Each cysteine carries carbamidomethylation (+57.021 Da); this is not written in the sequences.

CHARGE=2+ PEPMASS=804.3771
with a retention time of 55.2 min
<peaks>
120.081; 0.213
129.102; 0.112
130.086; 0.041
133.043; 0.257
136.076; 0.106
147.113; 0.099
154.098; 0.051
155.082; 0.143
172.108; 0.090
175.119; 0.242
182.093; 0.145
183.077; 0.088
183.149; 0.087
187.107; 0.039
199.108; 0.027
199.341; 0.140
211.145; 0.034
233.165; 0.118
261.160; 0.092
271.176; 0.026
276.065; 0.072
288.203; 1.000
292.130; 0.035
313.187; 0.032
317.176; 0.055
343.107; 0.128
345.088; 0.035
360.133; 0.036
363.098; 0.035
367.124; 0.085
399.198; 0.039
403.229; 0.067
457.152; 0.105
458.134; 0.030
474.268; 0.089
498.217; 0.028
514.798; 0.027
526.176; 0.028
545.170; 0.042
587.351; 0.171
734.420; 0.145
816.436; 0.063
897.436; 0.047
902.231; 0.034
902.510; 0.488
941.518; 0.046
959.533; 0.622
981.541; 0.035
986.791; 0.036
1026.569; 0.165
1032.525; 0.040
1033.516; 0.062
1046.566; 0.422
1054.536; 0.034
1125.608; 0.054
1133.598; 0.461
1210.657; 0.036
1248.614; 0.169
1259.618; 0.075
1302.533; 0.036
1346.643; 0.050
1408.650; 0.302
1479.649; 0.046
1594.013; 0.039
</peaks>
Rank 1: QACDSSGPAFLADIR (prob. 0.99)
Modifications: only the fixed ones
Chemical formula: C67H106N20O24S
Theoretical neutral mass: 1606.7410 Da
Error: -0.8 ppm
Protein match: WH2 domain-containing protein (A0A5K4EZQ8)
Position in protein: 21-35
Observed mass: 1606.740 Da
Peak identities: immonium F (120.081), immonium C(cam) (133.043), int(GP) (155.082), a2 (172.108), y1 (175.119), b2-H2O (182.093), b2-NH3 (183.077), int(FL-CO) (233.165), int(FL) (261.160), y2-NH3 (271.176), int(CD) (276.065), y2 (288.203), b3-NH3 (343.107), int(CDS-H2O) (345.088), b3 (360.133), int(CDS) (363.098), y3 (403.229), b4-H2O (457.152), b4-NH3 (458.134), y4 (474.268), b5-NH3 (545.170), y5 (587.351), y6 (734.420), y8 (902.510), y9-H2O (941.518), y9 (959.533), y10 (1046.566), y11 (1133.598), y12 (1248.614), b13-H2O (1302.533), y13 (1408.650)

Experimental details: Species of origin: Schistosoma mansoni. Conditions of this sample: material: esophageal fragment; time: adult, 45 days after mouse infection. The digestion used trypsin.